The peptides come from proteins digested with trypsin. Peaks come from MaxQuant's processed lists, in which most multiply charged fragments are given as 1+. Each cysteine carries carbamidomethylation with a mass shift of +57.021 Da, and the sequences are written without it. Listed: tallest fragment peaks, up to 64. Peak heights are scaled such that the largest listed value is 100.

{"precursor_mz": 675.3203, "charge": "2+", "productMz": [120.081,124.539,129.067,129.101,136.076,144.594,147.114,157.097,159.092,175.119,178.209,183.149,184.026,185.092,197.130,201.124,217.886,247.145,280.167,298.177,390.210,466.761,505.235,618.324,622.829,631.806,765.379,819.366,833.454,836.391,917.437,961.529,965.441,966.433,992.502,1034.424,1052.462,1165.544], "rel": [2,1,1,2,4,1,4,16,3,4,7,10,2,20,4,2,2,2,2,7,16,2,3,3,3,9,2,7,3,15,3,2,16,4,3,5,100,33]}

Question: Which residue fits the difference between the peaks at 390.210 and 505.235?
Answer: With a residue mass of 115.027, aspartate (D) matches the gap of 115.025.

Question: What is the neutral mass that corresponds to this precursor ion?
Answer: From (m/z − 1.00728) × 2 we get 1348.626 Da.

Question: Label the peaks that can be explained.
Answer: 1052.462 y8, 1165.544 y9, 185.092 b2, 157.097 a2, 965.441 y7, 390.210 y3, 836.391 y6, 631.806 y10 2+, 298.177 b3, 819.366 y6-NH3, 175.119 y1, 505.235 y4, 618.324 y5, 159.092 W immonium, 280.167 b3-H2O, 201.124 int IS

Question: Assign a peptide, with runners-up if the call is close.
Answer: SPISEW[Dioxidation]LDSQR
Estimated probability: 0.90
Other possibilities: -

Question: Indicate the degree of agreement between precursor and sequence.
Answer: The error is +0.1 ppm relative to the theoretical m/z of 675.3202.